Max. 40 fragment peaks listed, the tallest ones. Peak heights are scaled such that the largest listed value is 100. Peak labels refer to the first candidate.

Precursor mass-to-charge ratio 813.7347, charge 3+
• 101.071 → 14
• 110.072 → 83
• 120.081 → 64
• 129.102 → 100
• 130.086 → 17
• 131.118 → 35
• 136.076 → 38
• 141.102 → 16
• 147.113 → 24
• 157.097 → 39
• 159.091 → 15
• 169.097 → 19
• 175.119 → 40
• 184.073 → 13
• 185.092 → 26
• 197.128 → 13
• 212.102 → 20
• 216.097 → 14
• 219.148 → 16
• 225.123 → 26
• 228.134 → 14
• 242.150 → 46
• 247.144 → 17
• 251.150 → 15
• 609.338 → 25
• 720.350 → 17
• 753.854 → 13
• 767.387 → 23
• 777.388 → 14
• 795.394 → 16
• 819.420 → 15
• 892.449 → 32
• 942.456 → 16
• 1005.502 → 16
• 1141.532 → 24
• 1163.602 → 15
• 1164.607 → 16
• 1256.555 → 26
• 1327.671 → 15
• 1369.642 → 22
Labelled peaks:
- 101.071: imm Q
- 110.072: imm H
- 120.081: imm F
- 136.076: imm Y
- 157.097: a2
- 175.119: y1
- 185.092: b2
- 212.102: int(PN)
- 216.097: int(NT)
- 251.150: int(LH)
- 720.350: b14-NH3^2
- 753.854: y13^2
- 767.387: y6
- 1141.532: y10
- 1256.555: y11
- 1369.642: y12
Best match: SPNTSFSVLHLDGTTDYMVAQR (confidence 90%)
Modifications: none | Error: +11.7 ppm | Share of listed intensity explained: 46% | Protein's organism: Neurospora crassa

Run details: The sample originates from Neurospora crassa. Proteins were digested with trypsin. Data were collected on Q Exactive.